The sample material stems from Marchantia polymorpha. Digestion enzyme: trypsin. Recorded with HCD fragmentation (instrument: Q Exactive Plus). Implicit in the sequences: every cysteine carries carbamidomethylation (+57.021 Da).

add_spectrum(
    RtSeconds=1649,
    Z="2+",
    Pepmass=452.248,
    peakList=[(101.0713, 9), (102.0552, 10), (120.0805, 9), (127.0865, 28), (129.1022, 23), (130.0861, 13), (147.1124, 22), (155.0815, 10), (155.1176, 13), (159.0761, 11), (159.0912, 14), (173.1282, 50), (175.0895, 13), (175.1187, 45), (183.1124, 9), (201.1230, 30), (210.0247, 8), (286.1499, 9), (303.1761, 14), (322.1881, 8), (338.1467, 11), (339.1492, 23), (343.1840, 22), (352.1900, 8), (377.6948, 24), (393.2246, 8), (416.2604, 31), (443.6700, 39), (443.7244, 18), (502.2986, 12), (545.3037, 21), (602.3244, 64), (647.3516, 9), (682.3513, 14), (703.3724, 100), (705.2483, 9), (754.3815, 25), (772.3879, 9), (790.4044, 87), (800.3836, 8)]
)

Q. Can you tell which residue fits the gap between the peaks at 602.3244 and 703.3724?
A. The gap amounts to 101.0480; the matching residue is threonine (T) at residue mass 101.0477.

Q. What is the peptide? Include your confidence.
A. LSTGEIQR
Reliability: 99%
Other contenders: none close

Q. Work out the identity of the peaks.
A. 175.1187 y1 +R, 303.1761 y2 +Q, 416.2604 y3 +I, 545.3037 y4 +E, 602.3244 y5 +G, 703.3724 y6 +T, 352.1900 y6 2+, 790.4044 y7 +S, 201.1230 b2 +LS, 286.1499 y2-NH3, 343.1840 y6-H2O 2+, 772.3879 y7-H2O, 183.1124 b2-H2O, 173.1282 a2, 159.0761 internal-TG, 101.0713 Q immonium, 102.0552 E immonium

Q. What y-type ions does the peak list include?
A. y1, y2, y3, y4, y5, y6 and y7.

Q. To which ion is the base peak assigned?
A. The signal at m/z 703.3724 corresponds to y6, namely the last 6 residues (TGEIQR), charge 1+.

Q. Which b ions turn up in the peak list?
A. b2.

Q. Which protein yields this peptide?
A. HECT-type E3 ubiquitin transferase (AXG93_3857s1340, A0A176W5Q2), residues 2729 to 2736; number of other genes with the same peptide: 1.